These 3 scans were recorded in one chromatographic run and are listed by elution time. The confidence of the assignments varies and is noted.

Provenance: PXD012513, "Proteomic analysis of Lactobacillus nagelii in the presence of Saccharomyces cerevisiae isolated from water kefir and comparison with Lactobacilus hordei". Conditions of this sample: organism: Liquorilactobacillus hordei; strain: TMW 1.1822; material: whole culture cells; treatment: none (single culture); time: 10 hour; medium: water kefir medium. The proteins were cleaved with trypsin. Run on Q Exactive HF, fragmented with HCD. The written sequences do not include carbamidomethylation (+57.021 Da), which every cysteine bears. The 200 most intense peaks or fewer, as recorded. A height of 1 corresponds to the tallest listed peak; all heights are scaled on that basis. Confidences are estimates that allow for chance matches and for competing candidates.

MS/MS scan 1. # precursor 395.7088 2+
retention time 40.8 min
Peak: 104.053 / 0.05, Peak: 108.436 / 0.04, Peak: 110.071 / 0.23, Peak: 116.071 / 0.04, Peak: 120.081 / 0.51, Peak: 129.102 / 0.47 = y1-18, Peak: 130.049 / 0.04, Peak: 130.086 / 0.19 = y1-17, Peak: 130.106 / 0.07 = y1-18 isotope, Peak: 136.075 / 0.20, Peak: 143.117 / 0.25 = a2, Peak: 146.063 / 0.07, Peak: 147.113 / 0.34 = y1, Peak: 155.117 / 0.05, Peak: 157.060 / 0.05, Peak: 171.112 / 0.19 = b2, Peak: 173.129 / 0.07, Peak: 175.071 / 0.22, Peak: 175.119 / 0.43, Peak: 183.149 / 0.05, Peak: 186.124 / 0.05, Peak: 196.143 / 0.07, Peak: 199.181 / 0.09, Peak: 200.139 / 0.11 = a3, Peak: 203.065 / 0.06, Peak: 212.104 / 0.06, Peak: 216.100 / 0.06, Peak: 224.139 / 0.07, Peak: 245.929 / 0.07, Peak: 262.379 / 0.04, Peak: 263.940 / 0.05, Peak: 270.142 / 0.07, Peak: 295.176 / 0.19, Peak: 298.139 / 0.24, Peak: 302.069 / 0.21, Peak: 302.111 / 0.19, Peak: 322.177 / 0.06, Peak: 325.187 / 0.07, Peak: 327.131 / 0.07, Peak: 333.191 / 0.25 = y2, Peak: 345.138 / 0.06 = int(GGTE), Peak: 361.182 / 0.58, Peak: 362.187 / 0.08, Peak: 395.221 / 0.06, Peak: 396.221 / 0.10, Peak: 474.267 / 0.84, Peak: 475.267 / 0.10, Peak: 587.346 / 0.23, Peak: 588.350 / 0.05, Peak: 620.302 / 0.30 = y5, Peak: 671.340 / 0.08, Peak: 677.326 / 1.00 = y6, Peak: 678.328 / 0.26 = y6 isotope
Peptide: LGGTEWK - 0.70

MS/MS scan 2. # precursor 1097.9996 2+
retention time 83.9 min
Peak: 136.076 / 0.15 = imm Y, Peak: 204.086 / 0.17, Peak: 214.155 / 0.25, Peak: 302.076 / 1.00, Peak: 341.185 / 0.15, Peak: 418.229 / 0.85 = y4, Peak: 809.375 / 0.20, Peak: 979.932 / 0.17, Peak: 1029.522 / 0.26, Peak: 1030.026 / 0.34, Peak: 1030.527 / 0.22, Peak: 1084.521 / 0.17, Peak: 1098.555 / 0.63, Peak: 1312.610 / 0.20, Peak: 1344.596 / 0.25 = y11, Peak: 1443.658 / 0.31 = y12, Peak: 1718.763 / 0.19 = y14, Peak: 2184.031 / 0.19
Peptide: YGQQFQVFNYQNEMPSSK - 0.60

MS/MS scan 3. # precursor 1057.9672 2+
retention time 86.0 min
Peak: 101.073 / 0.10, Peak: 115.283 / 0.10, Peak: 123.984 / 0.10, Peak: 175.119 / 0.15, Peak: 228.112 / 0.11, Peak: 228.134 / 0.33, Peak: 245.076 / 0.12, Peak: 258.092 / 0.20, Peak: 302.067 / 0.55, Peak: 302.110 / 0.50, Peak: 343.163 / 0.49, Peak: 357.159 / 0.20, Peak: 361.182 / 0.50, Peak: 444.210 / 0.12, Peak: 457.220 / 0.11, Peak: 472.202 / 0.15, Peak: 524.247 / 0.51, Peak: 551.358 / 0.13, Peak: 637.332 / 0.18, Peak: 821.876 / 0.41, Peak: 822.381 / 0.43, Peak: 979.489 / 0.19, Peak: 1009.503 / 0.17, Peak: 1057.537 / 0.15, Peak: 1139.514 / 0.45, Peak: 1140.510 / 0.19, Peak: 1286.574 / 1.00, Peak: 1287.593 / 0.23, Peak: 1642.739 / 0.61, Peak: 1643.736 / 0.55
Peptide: no reliable match